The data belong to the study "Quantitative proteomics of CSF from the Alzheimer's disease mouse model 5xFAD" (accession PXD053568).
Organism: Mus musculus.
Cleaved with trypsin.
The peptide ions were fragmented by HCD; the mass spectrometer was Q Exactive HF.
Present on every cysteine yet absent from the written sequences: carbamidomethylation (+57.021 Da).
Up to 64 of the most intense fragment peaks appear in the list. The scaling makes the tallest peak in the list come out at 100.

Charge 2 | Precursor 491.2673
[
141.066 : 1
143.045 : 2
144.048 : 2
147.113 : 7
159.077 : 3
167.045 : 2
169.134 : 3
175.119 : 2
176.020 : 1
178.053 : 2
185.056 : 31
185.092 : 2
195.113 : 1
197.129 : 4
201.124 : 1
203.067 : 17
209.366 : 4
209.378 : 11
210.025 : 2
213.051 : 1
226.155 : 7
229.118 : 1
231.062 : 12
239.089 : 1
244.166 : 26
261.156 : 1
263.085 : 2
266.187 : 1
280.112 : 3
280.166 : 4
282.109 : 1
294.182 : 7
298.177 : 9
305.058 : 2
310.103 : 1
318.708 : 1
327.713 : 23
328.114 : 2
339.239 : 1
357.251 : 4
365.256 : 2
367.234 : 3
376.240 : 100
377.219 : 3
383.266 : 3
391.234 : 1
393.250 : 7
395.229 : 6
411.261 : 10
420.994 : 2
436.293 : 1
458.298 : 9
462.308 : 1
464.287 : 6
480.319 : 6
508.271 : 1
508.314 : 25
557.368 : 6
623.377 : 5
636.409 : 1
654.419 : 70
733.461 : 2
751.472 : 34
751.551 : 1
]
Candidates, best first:
1. DDPPVTLPK [99%]
PTMs: none | Intensity explained: 77% | Protein match: Amyloid beta precursor like protein 1 (Aplp1, Q03157) | Residues: 521-529 | Taxon: Mus musculus | Precursor neutral mass: 980.520 Da | Order not fixed by the main ion series: none
Peak identities: y(1) +K at 147.113; y(2) +P at 244.166; y(3) +L at 357.251; y(4) +T at 458.298; y(5) +V at 557.368; y(6) +P at 654.419; y(6)^2 at 327.713; y(7) +P at 751.472; y(7)^2 at 376.240; b(2) +DD at 231.062; b(3) +P at 328.114; y(2)-18 at 226.155; y(3)-18 at 339.239; y(6)-18 at 636.409; y(6)-18^2 at 318.708; y(7)-18 at 733.461; y(7)-18^2 at 367.234; b(2)-18 at 213.051; b(3)-18 at 310.103; a(2) at 203.067; int. PV-28 at 169.134; int. PP at 195.113; int. PV at 197.129; int. VT at 201.124; int. PVT-18 at 280.166; int. PPV at 294.182; int. PVT at 298.177; int. PPVT at 395.229; int. PVTL at 411.261; int. PPVTL at 508.314